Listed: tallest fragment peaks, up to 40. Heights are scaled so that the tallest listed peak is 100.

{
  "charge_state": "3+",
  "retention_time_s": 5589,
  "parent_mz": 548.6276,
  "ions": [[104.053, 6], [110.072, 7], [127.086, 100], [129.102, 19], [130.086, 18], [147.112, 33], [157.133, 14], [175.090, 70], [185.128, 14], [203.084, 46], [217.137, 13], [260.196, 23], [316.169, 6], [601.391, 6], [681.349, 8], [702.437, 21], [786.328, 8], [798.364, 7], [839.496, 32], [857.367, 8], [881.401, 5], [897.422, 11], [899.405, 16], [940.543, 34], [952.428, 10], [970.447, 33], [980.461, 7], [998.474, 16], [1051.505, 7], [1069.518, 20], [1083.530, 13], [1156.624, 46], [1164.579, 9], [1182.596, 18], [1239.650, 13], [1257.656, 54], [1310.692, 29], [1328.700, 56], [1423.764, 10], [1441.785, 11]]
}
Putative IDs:
* AMIATSETHTELVIK [99%]
Mods: none | Intensity explained: 65% | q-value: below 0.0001 | Protein match: Titin (Ttn, A2ASS6) | Residues: 31970-31984 | Protein's organism: Mus musculus | Observed mass: 1642.861 Da | Stretches of unproven order: A1-M2, S6-E7, E11-V13
Peak assignments:
y1: 147.112
y2: 260.196
y5: 601.391
y6: 702.437
y7: 839.496
y8: 940.543
y10: 1156.624
y11: 1257.656
y12: 1328.700
y13: 1441.785
b2: 203.084
b3: 316.169
y1-H2O: 129.102
y1-NH3: 130.086
y11-H2O: 1239.650
y12-H2O: 1310.692
y13-H2O: 1423.764
a2: 175.090
internal IA-CO: 157.133
internal IA: 185.128
Imm-M: 104.053
Imm-H: 110.072

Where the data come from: Organism of origin: Mus musculus. Digested with trypsin. The instrument used was Q Exactive.